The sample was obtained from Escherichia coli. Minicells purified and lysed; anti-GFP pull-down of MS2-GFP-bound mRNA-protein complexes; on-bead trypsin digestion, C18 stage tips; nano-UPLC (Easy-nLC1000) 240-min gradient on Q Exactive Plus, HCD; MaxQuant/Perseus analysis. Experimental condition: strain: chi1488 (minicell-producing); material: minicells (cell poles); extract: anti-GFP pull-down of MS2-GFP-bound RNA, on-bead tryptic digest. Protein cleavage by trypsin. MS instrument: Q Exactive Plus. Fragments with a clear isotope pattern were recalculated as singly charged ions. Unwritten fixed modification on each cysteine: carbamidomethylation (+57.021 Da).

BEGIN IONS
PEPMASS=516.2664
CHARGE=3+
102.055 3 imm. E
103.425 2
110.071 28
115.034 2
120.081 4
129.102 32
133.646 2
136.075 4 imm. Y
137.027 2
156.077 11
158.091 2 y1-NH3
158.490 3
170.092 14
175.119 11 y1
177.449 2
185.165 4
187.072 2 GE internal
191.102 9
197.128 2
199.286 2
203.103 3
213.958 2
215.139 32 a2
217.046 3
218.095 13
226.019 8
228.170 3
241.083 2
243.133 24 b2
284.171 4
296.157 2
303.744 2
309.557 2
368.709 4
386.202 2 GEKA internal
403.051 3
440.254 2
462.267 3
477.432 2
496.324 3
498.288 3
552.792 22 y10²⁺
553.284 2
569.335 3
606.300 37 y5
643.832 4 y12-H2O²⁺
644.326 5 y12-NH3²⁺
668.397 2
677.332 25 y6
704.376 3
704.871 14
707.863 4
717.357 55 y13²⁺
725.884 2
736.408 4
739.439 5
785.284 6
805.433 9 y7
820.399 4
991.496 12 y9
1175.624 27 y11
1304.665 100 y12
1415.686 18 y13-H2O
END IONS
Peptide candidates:
1) IEEALGEKAPYNGR: secure
PTMs: none
Monoisotopic mass: 1545.7787 Da
Intensity explained: 63%
Bonds covered: 9 of 13
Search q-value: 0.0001
Organism: Escherichia coli
Residues whose order the peaks leave open: G6-E7, P10-G13